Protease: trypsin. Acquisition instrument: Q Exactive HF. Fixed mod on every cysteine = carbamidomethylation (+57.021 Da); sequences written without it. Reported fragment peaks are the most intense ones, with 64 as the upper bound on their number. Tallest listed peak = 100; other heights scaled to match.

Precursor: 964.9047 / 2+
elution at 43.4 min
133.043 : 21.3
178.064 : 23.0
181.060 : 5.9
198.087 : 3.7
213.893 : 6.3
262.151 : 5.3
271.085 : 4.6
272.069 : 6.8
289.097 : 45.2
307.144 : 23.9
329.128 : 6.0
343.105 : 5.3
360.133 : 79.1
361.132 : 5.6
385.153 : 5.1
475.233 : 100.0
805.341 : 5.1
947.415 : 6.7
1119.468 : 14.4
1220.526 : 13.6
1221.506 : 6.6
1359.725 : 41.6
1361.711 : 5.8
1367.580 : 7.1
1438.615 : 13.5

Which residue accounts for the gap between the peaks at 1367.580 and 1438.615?
Spacing 71.035 -> alanine (A), residue mass 71.037.

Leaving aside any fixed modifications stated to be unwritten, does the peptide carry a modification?
No, nothing to report.

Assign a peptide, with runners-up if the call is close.
CQAMAFTGDAANTDPACK (confident, 99%)

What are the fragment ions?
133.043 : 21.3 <a1>
178.064 : 23.0 <unknown>
181.060 : 5.9 <unknown>
198.087 : 3.7 <unknown>
213.893 : 6.3 <unknown>
262.151 : 5.3 <unknown>
271.085 : 4.6 <b2-H2O>
272.069 : 6.8 <b2-NH3>
289.097 : 45.2 <b2>
307.144 : 23.9 <y2>
329.128 : 6.0 <int. PAC>
343.105 : 5.3 <b3-NH3>
360.133 : 79.1 <b3>
361.132 : 5.6 <unknown>
385.153 : 5.1 <unknown>
475.233 : 100.0 <y4>
805.341 : 5.1 <y7>
947.415 : 6.7 <y9>
1119.468 : 14.4 <y11>
1220.526 : 13.6 <y12>
1221.506 : 6.6 <unknown>
1359.725 : 41.6 <unknown>
1361.711 : 5.8 <unknown>
1367.580 : 7.1 <y13>
1438.615 : 13.5 <y14>

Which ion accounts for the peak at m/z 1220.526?
m/z 1220.526 represents y12, namely the last 12 residues (TGDAANTDPACK), charge 1+.

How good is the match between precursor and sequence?
Calc. m/z 964.9004, error +4.4 ppm.